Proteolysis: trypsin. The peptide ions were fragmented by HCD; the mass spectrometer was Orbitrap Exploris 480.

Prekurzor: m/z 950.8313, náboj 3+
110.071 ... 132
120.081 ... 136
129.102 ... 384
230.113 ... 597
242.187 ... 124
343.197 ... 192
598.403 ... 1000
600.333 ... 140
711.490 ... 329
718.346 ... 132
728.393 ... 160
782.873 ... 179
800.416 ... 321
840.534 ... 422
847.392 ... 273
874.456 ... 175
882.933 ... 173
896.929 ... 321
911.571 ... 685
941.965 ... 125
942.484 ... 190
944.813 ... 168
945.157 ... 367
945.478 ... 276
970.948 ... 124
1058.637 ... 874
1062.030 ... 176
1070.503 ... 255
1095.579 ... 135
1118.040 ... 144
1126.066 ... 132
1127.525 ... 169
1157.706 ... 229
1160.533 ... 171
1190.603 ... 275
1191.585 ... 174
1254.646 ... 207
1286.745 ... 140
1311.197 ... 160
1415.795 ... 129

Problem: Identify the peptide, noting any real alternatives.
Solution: TQLKEQGMEDKFEEVFAEIPVVRK [99%]

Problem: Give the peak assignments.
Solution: 598.403 y5 | 711.490 y6 | 840.534 y7 | 911.571 y8 | 1058.637 y9 | 1157.706 y10 | 1286.745 y11 | 1415.795 y12 | 1062.030 y18²⁺ | 1126.066 y19²⁺ | 1190.603 y20²⁺ | 1254.646 y21²⁺ | 1311.197 y22²⁺ | 874.456 y22³⁺ | 230.113 b2 | 343.197 b3 | 600.333 b5 | 728.393 b6 | 1160.533 b10 | 718.346 b12²⁺ | 782.873 b13²⁺ | 847.392 b14²⁺ | 896.929 b15²⁺ | 1070.503 b18²⁺ | 129.102 y1-H2O | 1118.040 b19-H2O²⁺ | 944.813 precursor-H2O³⁺ | 945.157 precursor-NH3³⁺ | 242.187 LK internal | 120.081 F immonium